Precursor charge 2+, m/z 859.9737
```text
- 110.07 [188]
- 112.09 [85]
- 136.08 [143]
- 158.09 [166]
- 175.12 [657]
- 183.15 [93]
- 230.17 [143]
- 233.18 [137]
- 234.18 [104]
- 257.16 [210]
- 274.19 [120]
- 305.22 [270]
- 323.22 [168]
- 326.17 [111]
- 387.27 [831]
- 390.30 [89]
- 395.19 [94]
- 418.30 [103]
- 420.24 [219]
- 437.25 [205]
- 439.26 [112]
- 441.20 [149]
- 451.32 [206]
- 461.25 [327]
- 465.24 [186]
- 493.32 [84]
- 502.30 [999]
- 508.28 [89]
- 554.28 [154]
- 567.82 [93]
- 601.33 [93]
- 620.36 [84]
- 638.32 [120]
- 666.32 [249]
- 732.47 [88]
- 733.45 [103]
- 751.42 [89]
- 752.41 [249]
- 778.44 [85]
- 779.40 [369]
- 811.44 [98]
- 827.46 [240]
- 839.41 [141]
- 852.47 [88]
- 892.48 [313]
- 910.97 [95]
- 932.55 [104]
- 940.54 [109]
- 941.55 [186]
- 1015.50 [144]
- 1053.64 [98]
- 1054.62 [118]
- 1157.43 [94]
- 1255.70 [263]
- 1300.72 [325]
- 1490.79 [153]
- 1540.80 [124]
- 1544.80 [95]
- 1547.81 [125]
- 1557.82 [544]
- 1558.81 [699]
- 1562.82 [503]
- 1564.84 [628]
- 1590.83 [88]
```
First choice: [TMTpro]-C[Carbamidomethyl]NSLLPLDDIVR (prob. 99%)
Modified residues: a TMTpro tag on the N-terminus and carbamidomethylation on C1
Chemical formula: C68[13C]7H128N18[15N]2O23S
Calculated monoisotopic mass: 1717.9357 Da
Intensity explained: 43%
Backbone bonds with an ion: 8 of 11
Neutral mass: 1717.933 Da
Residues whose order the peaks leave open: N2-S3, P6-D8
Annotation:
ion	m/z
y1+	175.12
y2+	274.19
y3+	387.27
y4+	502.30
y7+	827.46
y8+	940.54
y9+	1053.64
b1+	465.24
b3+	666.32
b4+	779.40
b5+	892.48
y1-NH3+	158.09
y2-NH3+	257.16
a1+	437.25
a3+	638.32
internal-PLD	326.17
internal-LPLD	439.26
internal-PLDD	441.20
internal-PLDDI	554.28
imm. R-NH3	112.09
intact tag	305.22

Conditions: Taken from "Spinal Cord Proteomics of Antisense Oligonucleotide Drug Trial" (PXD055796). The sample was prepared from Homo sapiens. Sample details: run type: fraction series; material: spinal cord tissue; extract: high-pH reversed-phase peptide fraction; fraction: 87. Protein digestion was performed with trypsin. The instrument in this experiment was Orbitrap Astral; ions were fragmented by HCD.